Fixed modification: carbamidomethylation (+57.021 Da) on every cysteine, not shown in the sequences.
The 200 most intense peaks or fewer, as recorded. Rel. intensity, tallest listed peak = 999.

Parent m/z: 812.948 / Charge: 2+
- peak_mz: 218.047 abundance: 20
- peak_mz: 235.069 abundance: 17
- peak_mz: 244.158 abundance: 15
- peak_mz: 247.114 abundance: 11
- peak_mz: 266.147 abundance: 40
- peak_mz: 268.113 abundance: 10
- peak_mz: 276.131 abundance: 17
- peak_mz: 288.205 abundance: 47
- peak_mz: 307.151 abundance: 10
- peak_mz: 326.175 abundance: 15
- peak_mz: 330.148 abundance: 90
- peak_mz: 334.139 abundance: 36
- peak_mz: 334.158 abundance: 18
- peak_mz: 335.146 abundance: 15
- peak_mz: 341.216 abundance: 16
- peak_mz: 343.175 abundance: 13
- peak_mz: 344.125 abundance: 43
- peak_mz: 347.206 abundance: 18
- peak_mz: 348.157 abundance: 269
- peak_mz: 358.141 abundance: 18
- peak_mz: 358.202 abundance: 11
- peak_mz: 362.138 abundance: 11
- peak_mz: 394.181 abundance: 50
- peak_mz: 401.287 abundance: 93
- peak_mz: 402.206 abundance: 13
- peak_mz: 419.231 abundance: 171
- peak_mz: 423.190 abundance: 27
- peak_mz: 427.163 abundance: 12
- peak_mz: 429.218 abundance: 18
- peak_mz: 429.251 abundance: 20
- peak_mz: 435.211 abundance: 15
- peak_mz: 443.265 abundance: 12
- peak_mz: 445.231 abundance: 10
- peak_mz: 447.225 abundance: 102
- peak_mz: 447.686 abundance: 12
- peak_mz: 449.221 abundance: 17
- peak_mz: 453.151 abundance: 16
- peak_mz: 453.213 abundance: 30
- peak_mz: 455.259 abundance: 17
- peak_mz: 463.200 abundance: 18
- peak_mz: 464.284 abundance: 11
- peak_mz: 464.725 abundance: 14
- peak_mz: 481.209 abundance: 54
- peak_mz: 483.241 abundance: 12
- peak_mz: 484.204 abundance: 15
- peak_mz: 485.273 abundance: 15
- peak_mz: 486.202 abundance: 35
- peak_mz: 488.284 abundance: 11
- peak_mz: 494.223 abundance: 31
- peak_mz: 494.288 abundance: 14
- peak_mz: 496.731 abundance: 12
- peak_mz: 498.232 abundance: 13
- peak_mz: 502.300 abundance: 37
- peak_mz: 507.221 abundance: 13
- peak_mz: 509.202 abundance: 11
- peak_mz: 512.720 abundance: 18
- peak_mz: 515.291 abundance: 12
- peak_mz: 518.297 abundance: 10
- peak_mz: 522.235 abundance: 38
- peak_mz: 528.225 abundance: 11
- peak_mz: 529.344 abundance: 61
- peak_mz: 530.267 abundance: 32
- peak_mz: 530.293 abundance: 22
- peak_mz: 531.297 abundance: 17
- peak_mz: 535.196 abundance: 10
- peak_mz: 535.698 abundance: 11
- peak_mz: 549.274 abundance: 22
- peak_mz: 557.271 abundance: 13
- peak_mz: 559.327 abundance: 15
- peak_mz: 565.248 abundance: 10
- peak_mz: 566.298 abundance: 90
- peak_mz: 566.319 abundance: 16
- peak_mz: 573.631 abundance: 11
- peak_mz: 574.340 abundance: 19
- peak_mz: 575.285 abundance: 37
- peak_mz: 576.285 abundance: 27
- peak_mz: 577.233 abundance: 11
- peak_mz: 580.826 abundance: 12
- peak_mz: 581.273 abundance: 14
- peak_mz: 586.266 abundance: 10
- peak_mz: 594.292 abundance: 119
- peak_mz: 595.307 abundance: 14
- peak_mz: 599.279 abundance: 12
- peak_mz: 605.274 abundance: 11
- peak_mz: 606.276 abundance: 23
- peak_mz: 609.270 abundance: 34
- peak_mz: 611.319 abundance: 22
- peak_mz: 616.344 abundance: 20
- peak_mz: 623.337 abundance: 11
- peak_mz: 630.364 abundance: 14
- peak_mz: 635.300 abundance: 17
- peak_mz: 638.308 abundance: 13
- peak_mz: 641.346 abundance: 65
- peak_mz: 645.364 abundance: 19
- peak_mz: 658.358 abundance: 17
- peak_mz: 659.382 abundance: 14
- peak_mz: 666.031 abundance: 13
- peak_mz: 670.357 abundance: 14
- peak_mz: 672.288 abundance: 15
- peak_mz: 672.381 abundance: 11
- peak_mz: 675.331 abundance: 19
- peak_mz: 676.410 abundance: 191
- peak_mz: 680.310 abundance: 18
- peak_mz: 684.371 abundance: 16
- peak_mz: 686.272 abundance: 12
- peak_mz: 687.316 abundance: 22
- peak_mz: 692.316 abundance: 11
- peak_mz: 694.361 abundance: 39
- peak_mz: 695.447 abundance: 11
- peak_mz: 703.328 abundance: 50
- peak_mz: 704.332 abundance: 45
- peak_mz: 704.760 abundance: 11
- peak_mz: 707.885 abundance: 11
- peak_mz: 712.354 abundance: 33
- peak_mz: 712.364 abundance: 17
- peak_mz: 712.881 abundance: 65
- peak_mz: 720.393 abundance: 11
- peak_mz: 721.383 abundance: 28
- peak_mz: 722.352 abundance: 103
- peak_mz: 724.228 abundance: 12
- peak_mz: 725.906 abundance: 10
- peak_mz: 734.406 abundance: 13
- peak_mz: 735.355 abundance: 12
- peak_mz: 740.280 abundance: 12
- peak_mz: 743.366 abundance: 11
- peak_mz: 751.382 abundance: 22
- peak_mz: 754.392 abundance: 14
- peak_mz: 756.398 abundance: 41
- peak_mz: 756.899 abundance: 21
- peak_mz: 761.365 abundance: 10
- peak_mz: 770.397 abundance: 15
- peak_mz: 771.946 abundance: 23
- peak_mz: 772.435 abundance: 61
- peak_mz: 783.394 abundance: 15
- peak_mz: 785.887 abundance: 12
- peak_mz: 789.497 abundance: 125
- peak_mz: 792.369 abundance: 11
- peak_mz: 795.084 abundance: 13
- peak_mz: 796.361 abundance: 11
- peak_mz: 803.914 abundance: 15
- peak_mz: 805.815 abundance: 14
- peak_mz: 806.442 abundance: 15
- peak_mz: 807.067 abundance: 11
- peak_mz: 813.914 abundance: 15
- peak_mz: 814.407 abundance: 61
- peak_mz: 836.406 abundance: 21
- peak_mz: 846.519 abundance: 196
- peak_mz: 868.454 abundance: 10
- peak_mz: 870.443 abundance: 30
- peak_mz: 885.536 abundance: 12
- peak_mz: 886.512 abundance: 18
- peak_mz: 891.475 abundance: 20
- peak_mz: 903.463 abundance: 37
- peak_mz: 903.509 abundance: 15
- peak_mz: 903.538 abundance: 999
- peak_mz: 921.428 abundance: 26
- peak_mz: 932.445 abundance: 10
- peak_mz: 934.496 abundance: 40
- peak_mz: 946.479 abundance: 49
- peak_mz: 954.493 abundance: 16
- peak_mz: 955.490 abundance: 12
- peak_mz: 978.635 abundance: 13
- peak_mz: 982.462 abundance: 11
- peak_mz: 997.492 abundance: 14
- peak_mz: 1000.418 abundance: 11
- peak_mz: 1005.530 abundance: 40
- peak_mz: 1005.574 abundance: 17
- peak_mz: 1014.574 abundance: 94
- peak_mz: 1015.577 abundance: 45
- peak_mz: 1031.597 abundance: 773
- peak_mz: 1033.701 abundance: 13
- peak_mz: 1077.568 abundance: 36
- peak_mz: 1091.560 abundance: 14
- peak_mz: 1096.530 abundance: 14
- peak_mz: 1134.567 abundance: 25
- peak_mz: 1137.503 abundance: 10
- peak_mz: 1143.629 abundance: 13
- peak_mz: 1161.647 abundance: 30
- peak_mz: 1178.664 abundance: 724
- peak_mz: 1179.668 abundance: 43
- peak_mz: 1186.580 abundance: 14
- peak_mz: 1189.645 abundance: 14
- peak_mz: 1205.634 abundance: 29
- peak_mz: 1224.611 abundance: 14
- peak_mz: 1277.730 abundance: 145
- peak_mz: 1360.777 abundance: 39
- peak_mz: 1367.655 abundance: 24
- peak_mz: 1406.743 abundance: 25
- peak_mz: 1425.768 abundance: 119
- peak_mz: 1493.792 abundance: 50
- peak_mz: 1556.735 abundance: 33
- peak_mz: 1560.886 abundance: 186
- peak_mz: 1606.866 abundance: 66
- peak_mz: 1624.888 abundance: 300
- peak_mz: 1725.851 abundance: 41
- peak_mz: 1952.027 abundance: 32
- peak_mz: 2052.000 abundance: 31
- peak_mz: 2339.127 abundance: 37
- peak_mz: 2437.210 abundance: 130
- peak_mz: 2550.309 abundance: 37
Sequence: LSM(+15.99)VFQGGLFQLIR (very strong, 99%)
Elemental formula: C75H121N19O19S
Matched intensity: 61%
Bond coverage: 12 of 13
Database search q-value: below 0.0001
Residues whose order the peaks leave open: I13-R14
Explained peaks:
ion	m/z
y8	903.538
y9	1031.597
y10	1178.664
precursor	1624.888
b3	348.157
y7	846.519
y5	676.410
a4	419.231
y11	1277.730
y6	789.497
b5	594.292
b6	722.352
b4	447.225
y9-17	1014.574
y3	401.287
b3-18	330.148
a5	566.298
y12^2+	712.881
y4	529.344
int(SM(+15.99)VF)	481.209
int(M(+15.99)VF)	394.181
y13-18	1493.792
y2	288.205
y9-17 M+1	1015.577
y10 M+1	1179.668
y13^2+	756.398
y12-64	1360.777
a6	694.361
int(M(+15.99)VFQ)	522.235
int(LFQL)	502.300
int(SM(+15.99)V)	334.139
y10-17	1161.647
b5-64	530.293
y13^2+ M+1	756.899
b4-18	429.218
y8-17	886.512
b6-64	658.358
int(FQ)	276.131
y5-17	659.382
b11	1224.611
b7-18	761.365
b9-17	932.445

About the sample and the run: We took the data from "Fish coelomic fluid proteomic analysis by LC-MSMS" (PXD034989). enzyme=trypsin. Tandem mass spectra were obtained on timsTOF Pro.